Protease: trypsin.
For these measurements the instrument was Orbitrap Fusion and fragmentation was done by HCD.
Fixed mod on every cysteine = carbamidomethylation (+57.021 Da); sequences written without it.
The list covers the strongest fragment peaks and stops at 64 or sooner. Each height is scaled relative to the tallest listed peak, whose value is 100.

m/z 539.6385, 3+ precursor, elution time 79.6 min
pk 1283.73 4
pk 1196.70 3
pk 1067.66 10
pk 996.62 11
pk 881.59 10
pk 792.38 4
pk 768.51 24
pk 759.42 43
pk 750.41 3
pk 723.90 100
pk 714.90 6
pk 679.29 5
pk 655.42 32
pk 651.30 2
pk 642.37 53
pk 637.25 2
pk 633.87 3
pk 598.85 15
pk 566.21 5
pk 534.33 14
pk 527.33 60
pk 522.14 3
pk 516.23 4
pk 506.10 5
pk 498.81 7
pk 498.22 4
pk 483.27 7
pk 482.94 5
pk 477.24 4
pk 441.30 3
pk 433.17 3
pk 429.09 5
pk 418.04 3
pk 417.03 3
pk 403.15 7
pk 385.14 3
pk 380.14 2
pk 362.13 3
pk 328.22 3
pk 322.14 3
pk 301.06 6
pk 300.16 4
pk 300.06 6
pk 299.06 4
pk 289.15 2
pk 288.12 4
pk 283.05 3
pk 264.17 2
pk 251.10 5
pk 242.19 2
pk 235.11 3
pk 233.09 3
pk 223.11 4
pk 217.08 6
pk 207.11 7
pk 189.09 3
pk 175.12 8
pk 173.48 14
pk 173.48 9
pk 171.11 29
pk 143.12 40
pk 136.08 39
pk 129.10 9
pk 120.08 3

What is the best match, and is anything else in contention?
#1 VAYSEADLLKPAAIR (0.99)

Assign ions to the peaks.
723.90 = y13 2+, 527.33 = y5, 642.37 = y12 2+, 759.42 = y14 2+, 143.12 = a2, 136.08 = immonium Y, 655.42 = y6, 171.11 = b2, 768.51 = y7, 598.85 = y11 2+, 534.33 = y10 2+, 996.62 = y9, 1067.66 = y10, 881.59 = y8, 175.12 = y1, 207.11 = int AY-CO, 498.81 = y9 2+, 483.27 = y13 3+ iso1, 403.15 = int SEAD, 217.08 = int SE, 714.90 = y13-H2O 2+, 251.10 = int YS, 482.94 = y13 3+, 288.12 = int SEA, 223.11 = int YS-CO, 300.16 = int ADL, 1283.73 = y12, 189.09 = int SE-CO, 441.30 = y8 2+, 362.13 = int YSE-H2O, 328.22 = y6 2+, 322.14 = int AYS, 750.41 = y14-H2O 2+, 233.09 = int YS-H2O, 1196.70 = y11, 235.11 = int AY, 264.17 = y5 2+, 380.14 = int YSE, 242.19 = int LK